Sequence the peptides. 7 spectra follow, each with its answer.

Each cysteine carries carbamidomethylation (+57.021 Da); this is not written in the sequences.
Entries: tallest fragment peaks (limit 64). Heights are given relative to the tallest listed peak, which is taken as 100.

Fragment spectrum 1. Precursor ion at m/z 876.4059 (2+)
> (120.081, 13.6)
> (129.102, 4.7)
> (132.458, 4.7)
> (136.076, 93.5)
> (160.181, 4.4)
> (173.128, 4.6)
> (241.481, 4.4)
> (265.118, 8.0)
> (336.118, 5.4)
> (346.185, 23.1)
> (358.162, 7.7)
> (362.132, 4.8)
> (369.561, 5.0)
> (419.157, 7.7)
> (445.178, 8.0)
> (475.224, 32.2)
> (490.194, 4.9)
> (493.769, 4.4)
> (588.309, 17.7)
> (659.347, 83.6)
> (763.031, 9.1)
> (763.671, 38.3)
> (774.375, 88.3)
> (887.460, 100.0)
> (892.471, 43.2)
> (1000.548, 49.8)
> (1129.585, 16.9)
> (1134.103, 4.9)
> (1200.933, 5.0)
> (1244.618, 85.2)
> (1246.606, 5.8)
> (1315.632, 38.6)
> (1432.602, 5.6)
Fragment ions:
| m/z | ion |
|---|---|
| 136.08 | immonium Y |
| 265.12 | int(YT) |
| 336.12 | b3 |
| 346.19 | y3 |
| 358.16 | int(DEL) |
| 419.16 | b4-H2O |
| 475.22 | y4 |
| 490.19 | b5-H2O |
| 588.31 | y5 |
| 659.35 | y6 |
| 774.38 | y7 |
| 887.46 | y8 |
| 1000.55 | y9 |
| 1129.59 | y10 |
| 1244.62 | y11 |
| 1315.63 | y12 |
Candidates:
1. GDYTADELIDAIEGNR [firm, 99%]
Precursor error: -2.1 ppm
Backbone bonds with an ion: 11 of 15
From protein: Developmentally regulated GTP-binding protein, putative (Tb10.6k15.3970, Q38AS7)
Protein positions: 222-237

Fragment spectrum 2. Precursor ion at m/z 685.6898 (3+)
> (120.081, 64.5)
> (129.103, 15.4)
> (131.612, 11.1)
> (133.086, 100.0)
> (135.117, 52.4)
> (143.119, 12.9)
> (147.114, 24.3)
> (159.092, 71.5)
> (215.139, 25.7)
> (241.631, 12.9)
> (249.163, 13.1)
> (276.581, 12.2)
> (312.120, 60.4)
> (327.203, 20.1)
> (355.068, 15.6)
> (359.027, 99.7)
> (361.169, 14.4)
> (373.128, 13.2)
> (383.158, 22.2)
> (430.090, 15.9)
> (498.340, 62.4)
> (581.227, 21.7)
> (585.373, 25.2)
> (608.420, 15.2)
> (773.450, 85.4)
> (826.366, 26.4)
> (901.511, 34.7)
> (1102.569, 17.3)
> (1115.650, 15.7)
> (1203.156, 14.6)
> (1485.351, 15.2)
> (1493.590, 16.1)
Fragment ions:
| m/z | ion |
|---|---|
| 312.12 | b3 |
| 383.16 | b4 |
| 498.34 | y4 |
| 581.23 | b6-H2O |
| 585.37 | y5 |
| 773.45 | y7 |
| 901.51 | y8 |
| 1115.65 | y10 |
Candidates:
1. [Gln->pyro-Glu]-QEAADTLLDTLQTSSPIIR [good, 90%]
Precursor error: -2.7 ppm
Backbone bonds with an ion: 7 of 18
From protein: 26S proteasome regulatory non-ATPase subunit (Tb03.5L5.730, Q580S3)
Protein positions: 556-574

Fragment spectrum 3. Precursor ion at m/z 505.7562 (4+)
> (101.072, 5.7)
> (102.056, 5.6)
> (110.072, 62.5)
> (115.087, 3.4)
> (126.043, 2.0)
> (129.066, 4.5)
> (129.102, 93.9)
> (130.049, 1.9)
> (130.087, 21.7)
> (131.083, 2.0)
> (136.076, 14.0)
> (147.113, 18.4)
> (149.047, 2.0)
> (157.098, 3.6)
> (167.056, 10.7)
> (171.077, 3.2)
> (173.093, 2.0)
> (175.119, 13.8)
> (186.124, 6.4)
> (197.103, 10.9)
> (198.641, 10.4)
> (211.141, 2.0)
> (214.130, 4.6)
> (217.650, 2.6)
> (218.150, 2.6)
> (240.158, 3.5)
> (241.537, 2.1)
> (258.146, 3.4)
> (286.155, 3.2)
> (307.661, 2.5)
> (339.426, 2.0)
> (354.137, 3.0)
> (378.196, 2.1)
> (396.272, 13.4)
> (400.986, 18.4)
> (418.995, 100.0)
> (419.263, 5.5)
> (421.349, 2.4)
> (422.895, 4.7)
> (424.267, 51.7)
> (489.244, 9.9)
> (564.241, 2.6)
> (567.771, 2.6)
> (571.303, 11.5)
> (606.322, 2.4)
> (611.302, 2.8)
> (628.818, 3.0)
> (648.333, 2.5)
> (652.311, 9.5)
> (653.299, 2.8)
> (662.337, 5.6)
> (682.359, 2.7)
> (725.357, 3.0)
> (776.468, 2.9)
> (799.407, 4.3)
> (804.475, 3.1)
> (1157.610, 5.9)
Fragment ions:
| m/z | ion |
|---|---|
| 110.07 | immonium H |
| 129.10 | y1-H2O |
| 130.09 | y1-NH3 |
| 147.11 | y1 |
| 197.10 | b2-NH3 |
| 214.13 | b2 |
| 286.16 | b5 2+ |
| 378.20 | b7 2+ |
| 396.27 | a4 |
| 419.26 | y4 |
| 424.27 | b4 |
| 567.77 | y11-H2O 2+ |
| 571.30 | b5 |
| 611.30 | b11 2+ |
| 725.36 | y14 2+ |
| 799.41 | y8 |
| 804.48 | b8-CH4SO |
| 1157.61 | b11-CH4SO |
Candidates:
1. GRPIM[Oxidation]PSLHTDHGADSGKK [good, 90%]
Precursor error: +0.0 ppm
Backbone bonds with an ion: 7 of 18
From protein: Cilia- and flagella-associated protein 36 (Tb10.70.1130, Q38B23)
Protein positions: 299-317

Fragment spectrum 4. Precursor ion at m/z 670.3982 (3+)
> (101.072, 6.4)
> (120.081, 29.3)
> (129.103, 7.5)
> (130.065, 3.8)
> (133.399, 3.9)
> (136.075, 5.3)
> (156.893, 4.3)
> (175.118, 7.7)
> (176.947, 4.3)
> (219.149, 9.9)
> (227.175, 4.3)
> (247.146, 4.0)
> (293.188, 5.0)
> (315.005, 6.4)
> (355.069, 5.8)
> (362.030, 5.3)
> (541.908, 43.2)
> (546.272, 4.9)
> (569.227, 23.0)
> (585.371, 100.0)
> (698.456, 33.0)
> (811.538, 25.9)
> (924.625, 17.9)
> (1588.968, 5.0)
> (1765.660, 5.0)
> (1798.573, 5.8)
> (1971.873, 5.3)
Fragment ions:
| m/z | ion |
|---|---|
| 120.08 | immonium F |
| 175.12 | y1 |
| 219.15 | a2 |
| 227.18 | int(LI) |
| 247.15 | b2 |
| 293.19 | y5 2+ |
| 585.37 | y5 |
| 698.46 | y6 |
| 811.54 | y7 |
| 924.63 | y8 |
Candidates:
1. FVNAVDPASLALIIPIISR [good, 90%]
Precursor error: +0.3 ppm
Backbone bonds with an ion: 6 of 18
From protein: TOG domain-containing protein (Tb10.389.0150, Q388R9)
Protein positions: 1579-1597

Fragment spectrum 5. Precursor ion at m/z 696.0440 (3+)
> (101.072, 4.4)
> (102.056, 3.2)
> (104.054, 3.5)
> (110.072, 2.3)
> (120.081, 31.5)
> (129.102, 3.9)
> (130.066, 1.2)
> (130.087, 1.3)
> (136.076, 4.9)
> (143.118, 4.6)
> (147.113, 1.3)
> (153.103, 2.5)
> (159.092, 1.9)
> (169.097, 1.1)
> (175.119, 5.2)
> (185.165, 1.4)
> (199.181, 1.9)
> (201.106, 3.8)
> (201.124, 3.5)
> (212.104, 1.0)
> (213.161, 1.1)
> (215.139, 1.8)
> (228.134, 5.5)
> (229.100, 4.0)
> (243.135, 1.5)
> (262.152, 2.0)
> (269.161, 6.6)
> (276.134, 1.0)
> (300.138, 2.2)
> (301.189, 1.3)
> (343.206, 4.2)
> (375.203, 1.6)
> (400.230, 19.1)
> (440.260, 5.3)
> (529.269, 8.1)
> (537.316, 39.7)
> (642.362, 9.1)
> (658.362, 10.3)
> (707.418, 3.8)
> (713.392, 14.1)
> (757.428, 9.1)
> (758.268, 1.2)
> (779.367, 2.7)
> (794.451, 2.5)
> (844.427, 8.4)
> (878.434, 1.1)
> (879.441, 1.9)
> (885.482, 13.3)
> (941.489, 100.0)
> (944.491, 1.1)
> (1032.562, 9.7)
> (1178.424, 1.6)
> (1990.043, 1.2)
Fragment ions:
| m/z | ion |
|---|---|
| 101.07 | immonium Q |
| 102.06 | immonium E |
| 104.05 | immonium M |
| 120.08 | immonium F |
| 169.10 | int(PA) |
| 175.12 | y1 |
| 185.17 | int(IV-CO) |
| 201.11 | int(PM-CO) |
| 213.16 | int(IV) |
| 215.14 | int(LE-CO) |
| 228.13 | int(VQ) |
| 229.10 | int(PM) |
| 243.14 | int(LE) |
| 276.13 | int(QF) |
| 300.14 | int(PMA) |
| 343.21 | y3 |
| 375.20 | int(VQF) |
| 400.23 | y4 |
| 529.27 | y5 |
| 642.36 | y6 |
| 658.36 | b6 |
| 713.39 | y7 |
| 757.43 | b7 |
| 844.43 | y8 |
| 885.48 | b8 |
| 941.49 | y9 |
| 1032.56 | b9 |
Candidates:
1. DKVMAIVQFLPMALEGPAR [firm, 99%]
Precursor error: -0.6 ppm
Backbone bonds with an ion: 12 of 18

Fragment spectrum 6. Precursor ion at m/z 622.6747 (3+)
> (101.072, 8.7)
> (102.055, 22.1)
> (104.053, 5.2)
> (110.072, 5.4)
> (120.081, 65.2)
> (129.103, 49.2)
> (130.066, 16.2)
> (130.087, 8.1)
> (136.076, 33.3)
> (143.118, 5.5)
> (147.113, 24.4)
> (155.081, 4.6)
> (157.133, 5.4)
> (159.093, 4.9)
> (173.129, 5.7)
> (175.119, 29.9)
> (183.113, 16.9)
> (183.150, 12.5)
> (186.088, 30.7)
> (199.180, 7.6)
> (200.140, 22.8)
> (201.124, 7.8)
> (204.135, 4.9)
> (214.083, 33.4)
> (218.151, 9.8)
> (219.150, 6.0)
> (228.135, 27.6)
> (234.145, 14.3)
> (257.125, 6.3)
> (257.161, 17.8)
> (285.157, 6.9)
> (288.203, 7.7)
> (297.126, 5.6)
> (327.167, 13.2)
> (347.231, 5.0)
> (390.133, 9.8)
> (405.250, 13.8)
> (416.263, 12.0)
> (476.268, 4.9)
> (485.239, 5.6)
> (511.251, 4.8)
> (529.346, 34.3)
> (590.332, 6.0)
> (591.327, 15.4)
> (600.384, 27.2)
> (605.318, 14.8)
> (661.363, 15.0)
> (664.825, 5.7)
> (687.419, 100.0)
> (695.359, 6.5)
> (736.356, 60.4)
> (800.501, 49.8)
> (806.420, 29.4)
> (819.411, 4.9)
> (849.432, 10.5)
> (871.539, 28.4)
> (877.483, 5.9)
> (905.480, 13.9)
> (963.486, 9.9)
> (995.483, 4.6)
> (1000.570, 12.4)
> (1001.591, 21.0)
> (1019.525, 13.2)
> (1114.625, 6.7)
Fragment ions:
| m/z | ion |
|---|---|
| 101.07 | immonium Q |
| 102.06 | immonium E |
| 175.12 | y1 |
| 186.09 | b3 |
| 228.14 | int(GAV) |
| 257.16 | a4 |
| 285.16 | b4 |
| 288.20 | y2 |
| 416.26 | y3 |
| 485.24 | b6 |
| 529.35 | y4 |
| 600.38 | y5 |
| 687.42 | y6 |
| 800.50 | y7 |
| 871.54 | y8 |
| 995.48 | b11 |
| 1114.63 | y10 |
Candidates:
1. GGAVAEGPLNEALSALQLR [firm, 99%]
Precursor error: +0.9 ppm
Backbone bonds with an ion: 12 of 18
From protein: Coiled-coil domain-containing protein (Tb11.02.1910, Q385Y1)
Protein positions: 205-223

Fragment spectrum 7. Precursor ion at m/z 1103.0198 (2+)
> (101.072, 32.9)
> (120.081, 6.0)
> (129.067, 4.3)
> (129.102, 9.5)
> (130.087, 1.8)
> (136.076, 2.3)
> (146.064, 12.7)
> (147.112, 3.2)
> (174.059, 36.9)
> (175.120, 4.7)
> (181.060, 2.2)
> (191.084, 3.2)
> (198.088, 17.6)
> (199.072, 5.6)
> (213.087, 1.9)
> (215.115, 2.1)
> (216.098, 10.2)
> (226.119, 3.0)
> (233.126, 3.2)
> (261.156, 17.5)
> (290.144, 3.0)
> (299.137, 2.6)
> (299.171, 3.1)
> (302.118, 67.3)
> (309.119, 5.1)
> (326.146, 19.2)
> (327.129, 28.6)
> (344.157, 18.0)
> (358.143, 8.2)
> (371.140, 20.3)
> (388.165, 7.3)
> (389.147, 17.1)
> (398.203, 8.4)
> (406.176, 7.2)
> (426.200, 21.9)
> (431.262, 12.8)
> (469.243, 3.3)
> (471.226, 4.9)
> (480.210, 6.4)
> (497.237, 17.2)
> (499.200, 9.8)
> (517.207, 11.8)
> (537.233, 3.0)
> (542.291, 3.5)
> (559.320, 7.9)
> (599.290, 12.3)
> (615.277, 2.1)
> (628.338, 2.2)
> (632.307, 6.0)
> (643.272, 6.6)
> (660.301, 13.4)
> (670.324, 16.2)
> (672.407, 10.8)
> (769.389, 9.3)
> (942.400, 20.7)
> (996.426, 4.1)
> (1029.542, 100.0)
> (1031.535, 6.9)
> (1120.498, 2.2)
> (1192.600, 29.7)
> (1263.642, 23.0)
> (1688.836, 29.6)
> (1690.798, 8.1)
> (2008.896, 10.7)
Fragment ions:
| m/z | ion |
|---|---|
| 101.07 | immonium Q |
| 129.10 | y1-H2O |
| 130.09 | y1-NH3 |
| 136.08 | immonium Y |
| 146.06 | a1 |
| 147.11 | y1 |
| 174.06 | b1 |
| 198.09 | int(QS-H2O) |
| 213.09 | int(PD) |
| 216.10 | int(QS) |
| 226.12 | int(QP) |
| 261.16 | y2 |
| 299.17 | int(QAV) |
| 302.12 | b2 |
| 326.15 | int(QSQ-H2O) |
| 327.13 | int(PDN) |
| 344.16 | int(QSQ) |
| 358.14 | int(PME) |
| 371.14 | b3-H2O |
| 389.15 | b3 |
| 426.20 | int(PDNV) |
| 431.26 | y4 |
| 471.23 | int(PMEL) |
| 497.24 | int(PDNVA) |
| 499.20 | b4-H2O |
| 517.21 | b4 |
| 542.29 | y5-NH3 |
| 559.32 | y5 |
| 599.29 | int(PMELQ) |
| 660.30 | int(PDNVAY) |
| 670.32 | int(PMELQA) |
| 672.41 | y6 |
| 942.40 | b8 |
| 1029.54 | y9 |
| 1192.60 | y10 |
| 1263.64 | y11 |
| 1688.84 | y15 |
Candidates:
1. [Acetyl]-MQSQPDNVAYPMELQAVNK [firm, 99%]
Precursor error: +0.4 ppm
Backbone bonds with an ion: 12 of 18

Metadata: Sample: Trypanosoma brucei. The protease here was trypsin. The mass spectrometer used for acquisition was Q Exactive. Fragments with a clear isotope pattern were recalculated as singly charged ions.